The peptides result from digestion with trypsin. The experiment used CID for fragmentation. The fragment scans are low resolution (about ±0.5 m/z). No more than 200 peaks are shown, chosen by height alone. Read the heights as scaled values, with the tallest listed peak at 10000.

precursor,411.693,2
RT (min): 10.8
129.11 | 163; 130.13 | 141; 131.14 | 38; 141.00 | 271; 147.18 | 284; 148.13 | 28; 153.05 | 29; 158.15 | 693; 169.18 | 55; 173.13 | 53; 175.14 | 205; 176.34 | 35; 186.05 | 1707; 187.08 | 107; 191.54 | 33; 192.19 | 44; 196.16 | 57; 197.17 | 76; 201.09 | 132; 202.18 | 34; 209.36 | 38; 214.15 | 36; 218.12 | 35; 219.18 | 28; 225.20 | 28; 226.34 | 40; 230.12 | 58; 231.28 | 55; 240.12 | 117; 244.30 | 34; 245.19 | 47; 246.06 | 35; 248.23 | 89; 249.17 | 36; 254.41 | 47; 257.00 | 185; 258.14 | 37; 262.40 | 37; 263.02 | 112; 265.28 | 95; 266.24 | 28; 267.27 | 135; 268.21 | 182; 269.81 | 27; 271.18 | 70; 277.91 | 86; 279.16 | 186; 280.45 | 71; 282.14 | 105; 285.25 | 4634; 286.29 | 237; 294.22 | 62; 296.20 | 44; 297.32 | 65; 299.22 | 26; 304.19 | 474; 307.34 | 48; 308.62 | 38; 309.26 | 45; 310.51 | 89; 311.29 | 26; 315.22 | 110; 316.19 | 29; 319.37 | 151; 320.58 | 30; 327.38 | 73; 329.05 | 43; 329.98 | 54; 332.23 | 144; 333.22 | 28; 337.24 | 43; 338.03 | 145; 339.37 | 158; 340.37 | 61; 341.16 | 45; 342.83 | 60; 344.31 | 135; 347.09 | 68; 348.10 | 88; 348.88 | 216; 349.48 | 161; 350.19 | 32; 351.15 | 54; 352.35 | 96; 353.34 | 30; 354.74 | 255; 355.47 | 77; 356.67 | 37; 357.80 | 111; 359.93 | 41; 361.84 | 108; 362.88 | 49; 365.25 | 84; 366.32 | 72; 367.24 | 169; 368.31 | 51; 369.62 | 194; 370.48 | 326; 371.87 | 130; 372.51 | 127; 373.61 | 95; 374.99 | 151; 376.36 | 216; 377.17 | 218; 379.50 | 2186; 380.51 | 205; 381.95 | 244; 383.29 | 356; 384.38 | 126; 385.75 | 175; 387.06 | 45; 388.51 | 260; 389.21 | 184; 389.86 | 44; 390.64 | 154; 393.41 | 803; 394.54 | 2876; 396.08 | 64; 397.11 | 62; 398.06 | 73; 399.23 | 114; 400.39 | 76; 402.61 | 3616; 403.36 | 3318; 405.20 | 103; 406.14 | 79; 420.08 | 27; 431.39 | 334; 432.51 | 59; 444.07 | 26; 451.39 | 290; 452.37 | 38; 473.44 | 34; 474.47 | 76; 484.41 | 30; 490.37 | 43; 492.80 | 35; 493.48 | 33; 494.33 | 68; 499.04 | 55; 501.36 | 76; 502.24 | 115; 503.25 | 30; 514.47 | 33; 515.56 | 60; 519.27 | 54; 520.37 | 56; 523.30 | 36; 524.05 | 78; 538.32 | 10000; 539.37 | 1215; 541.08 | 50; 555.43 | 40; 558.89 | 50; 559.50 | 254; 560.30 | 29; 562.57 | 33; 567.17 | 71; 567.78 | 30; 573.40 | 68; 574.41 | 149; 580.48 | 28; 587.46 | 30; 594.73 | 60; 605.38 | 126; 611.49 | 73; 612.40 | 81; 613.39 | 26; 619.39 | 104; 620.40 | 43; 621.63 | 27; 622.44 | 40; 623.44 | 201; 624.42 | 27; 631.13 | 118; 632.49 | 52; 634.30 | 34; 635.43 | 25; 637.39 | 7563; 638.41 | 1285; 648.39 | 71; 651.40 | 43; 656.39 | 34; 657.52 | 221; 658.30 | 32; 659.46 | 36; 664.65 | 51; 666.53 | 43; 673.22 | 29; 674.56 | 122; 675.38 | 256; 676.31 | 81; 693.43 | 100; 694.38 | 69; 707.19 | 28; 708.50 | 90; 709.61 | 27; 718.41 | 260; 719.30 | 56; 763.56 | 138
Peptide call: NAVSM[+15.9949]ER, probability 0.99
Modified residues: oxidation on M5
Chemical formula: C31H55N11O13S
Monoisotopic mass: 821.3702 Da
Explained intensity: 55%
From protein: 1,4-alpha-glucan branching enzyme (SAMN02745229_00033, A0A1M5PM82)
Residues: 575-581
Protein's organism: Butyrivibrio fibrisolvens
Residues the ladder does not order: none
Labelled peaks: y(1) at 175.14, b(2) at 186.05, b(3) at 285.25, y(2) at 304.19, y(6)++ at 354.74, precursor-H2O++ at 402.61, y(3) at 451.39, y(3) iso1 at 452.37, y(4) at 538.32, y(4) iso1 at 539.37, y(5) at 637.39, y(5) iso1 at 638.41